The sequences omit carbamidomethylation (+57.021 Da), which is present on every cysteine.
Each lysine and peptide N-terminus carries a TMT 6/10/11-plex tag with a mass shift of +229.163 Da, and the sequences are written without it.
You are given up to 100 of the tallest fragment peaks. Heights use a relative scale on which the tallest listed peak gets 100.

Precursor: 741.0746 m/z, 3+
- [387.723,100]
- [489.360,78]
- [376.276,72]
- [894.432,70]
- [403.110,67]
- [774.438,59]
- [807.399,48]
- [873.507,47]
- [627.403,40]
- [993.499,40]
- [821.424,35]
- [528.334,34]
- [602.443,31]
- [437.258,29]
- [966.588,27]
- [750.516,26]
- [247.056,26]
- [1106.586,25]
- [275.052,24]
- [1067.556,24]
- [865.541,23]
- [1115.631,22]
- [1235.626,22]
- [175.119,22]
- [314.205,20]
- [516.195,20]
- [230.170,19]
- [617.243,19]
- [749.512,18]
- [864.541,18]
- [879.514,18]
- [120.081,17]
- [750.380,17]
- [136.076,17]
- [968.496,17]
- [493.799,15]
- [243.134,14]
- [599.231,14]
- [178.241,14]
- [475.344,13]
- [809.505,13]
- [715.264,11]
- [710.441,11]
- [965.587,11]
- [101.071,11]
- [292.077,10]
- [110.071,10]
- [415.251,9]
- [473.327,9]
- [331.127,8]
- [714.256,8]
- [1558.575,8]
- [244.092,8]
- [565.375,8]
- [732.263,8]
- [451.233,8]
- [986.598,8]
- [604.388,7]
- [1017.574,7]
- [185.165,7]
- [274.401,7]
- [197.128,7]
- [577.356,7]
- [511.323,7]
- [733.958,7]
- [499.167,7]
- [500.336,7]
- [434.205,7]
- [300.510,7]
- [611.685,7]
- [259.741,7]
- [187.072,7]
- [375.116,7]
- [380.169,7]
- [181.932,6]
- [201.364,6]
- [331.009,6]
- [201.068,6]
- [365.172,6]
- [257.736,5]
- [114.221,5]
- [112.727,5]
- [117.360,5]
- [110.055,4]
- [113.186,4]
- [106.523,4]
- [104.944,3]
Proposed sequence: ANIVM[Oxidation]VLEIVSGGELFER
Est. probability: 0.99
Lower-ranked matches: -
Modifications: oxidation on M5
Monoisotopic mass: 2220.2027 Da
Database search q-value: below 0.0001
Protein: Myosin light chain kinase, smooth muscle (MYLK, A0ABI7XV90)
Position in protein: 1684-1701
Peaks accounted for:
120.08,immonium F
175.12,y1
230.17,cleaved tag
244.09,int GGE
331.13,int SGGE
415.25,b2
434.21,y3-NH3
451.23,y3
500.34,a3
528.33,b3
627.40,b4
710.44,b5-CH4SO
750.38,y6
774.44,b5
807.40,y7
809.51,b6-CH4SO
873.51,b6
894.43,y8
986.60,b7
993.50,y9
1106.59,y10
1115.63,b8
1235.63,y11
Likely also present: ISFDEFVYIFQEVK/3 at m/z 741.41, with y1 376.28, y2 475.34, b3 577.36, y3 604.39, b5 821.42, y5 879.51, b6 968.50, b7 1067.56

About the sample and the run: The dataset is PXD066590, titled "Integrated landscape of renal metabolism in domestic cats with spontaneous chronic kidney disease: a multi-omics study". The sample was sourced from Felis catus. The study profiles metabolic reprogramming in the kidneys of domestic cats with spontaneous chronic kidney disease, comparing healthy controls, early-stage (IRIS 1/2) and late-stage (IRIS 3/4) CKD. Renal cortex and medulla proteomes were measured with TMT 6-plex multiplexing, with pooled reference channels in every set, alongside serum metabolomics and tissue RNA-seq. Peptides were generated by digestion with trypsin. Spectrometer: Orbitrap Fusion Lumos.